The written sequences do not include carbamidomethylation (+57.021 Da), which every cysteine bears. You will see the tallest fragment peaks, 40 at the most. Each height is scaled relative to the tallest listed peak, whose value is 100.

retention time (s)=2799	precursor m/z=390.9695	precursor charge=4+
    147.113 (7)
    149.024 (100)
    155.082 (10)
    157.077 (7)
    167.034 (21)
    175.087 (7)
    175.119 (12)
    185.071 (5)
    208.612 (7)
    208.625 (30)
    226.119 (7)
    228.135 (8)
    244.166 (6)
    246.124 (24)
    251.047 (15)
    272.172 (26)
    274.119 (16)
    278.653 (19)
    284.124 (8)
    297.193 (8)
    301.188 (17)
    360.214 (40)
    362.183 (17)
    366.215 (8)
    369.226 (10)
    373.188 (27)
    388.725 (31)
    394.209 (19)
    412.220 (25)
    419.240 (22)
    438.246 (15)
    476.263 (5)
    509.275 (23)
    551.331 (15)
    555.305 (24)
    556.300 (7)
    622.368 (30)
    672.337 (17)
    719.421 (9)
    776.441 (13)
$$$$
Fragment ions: 147.113 = y1, 244.166 = y2, 301.188 = y3, 438.246 = y4, 551.331 = y5, 622.368 = y6, 719.421 = y7, 360.214 = y7 2+, 776.441 = y8, 388.725 = y8 2+, 297.193 = b3, 412.220 = b4, 509.275 = b5, 672.337 = b6, 394.209 = b4-H2O, 226.119 = GPA internal, 284.124 = PAD internal, 419.240 = PALH internal, 476.263 = PALHG internal
Top hit: KPADPYLGPALHGPK
Probability: 99%
Modifications: none; Error: +1.8 ppm; Matched intensity: 44%; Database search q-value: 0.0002; Protein match: Proline-rich transmembrane protein 3 (Prrt3, Q6PE13); Location: 76-90; Species: Mus musculus; Observed mass: 1559.849 Da

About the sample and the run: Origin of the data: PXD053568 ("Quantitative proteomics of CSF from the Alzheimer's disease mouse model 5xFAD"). Derived from Mus musculus. Recorded for this sample: material: cerebrospinal fluid. Proteins were cut into peptides with trypsin. Setup: Q Exactive HF, HCD.